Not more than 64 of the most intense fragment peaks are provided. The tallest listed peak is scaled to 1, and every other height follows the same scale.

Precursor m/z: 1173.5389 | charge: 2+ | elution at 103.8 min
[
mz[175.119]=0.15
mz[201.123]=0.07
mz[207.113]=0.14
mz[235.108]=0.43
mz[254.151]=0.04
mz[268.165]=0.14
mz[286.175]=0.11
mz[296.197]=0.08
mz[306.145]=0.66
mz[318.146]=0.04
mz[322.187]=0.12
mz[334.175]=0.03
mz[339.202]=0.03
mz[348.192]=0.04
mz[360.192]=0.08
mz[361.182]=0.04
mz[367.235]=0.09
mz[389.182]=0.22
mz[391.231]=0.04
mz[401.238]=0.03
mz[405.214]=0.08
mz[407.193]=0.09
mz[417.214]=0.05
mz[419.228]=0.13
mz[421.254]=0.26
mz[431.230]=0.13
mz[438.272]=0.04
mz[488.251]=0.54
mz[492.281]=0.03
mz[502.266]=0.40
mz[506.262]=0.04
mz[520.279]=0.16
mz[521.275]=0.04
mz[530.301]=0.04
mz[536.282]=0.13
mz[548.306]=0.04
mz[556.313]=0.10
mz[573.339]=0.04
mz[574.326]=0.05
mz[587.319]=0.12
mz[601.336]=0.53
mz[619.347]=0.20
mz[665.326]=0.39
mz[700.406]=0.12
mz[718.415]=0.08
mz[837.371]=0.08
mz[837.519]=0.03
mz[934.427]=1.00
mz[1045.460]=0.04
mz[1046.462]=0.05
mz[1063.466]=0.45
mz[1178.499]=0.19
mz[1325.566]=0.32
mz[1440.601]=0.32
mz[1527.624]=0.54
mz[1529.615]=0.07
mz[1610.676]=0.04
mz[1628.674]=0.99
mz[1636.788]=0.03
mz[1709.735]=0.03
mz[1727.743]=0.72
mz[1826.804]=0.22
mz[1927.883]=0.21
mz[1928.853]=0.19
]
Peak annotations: y1 175.119, internal-TV 201.123, a2 207.113, b2 235.108, internal-ALT-H2O 268.165, internal-ALT 286.175, b3 306.145, y2 322.187, internal-YAL 348.192, a4 391.231, internal-TVVT 401.238, b4 419.228, y3 421.254, a5 492.281, b5-H2O 502.266, b5 520.279, y4 536.282, b6-H2O 601.336, b6 619.347, y5 665.326, b7-H2O 700.406, b7 718.415, y7 837.371, y8 934.427, y9-H2O 1045.460, y9-H2O isotope 1046.462, y9 1063.466, y10 1178.499, y11 1325.566, y12 1440.601, y13 1527.624, y14-H2O 1610.676, y14 1628.674, y15-H2O 1709.735, y15 1727.743, y16 1826.804
Plausible peptides:
1. AYALTVVTSDFDEPGDEDVFR - almost certain, 99%
PTMs: none
Chemical formula: C104H152N24O38
Calculated monoisotopic mass: 2345.0699 Da
Precursor mass error: -2.9 ppm
Intensity explained: 78%
Protein match: DUF1476 domain-containing protein (Pden_2862, A1B602)
Species: Paracoccus denitrificans
Order not fixed by the main ion series: A1-Y2, G15-D16

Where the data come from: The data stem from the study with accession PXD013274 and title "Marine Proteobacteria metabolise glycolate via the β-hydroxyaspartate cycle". The sample comes from Paracoccus denitrificans PD1222. The peptides result from digestion with trypsin. Data acquired on Q Exactive.